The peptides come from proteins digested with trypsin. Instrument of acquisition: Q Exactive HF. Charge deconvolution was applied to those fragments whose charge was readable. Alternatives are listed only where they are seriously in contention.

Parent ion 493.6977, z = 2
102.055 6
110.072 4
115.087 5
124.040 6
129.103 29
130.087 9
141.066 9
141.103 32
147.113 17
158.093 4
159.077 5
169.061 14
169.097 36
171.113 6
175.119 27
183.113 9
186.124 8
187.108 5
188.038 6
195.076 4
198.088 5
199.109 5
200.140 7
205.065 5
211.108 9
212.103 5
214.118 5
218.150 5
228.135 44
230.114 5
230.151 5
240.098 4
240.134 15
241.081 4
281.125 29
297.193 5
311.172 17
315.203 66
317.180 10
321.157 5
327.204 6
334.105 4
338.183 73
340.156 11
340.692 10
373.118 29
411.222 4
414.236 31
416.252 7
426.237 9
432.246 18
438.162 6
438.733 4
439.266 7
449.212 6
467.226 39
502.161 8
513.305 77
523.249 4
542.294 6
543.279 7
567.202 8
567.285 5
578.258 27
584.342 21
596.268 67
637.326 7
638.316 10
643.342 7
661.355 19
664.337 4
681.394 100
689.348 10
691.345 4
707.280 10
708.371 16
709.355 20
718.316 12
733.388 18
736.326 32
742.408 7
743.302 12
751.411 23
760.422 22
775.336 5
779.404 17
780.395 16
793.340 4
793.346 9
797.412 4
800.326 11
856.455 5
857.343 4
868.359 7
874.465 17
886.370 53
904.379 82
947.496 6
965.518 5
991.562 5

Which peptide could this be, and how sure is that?
  EGGM[Oxidation]EEYR - 0.99

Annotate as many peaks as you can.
[(102.055, "a1"), (158.093, "y1-NH3"), (159.077, "a2"), (169.061, "b2-H2O"), (175.119, "y1"), (321.157, "y2-NH3"), (334.105, "GM[Oxidation]E internal"), (338.183, "y2"), (373.118, "b4-H2O"), (449.212, "y3-H2O"), (467.226, "y3"), (502.161, "b5-H2O"), (578.258, "y4-H2O"), (596.268, "y4"), (736.326, "y6-CH4SO"), (743.302, "y5"), (793.346, "y7-CH4SO"), (800.326, "y6"), (857.343, "y7")]

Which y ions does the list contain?
y1, y2, y3, y4, y5, y6 and y7.

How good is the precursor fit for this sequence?
A theoretical m/z of 493.6978 puts the error at -0.3 ppm.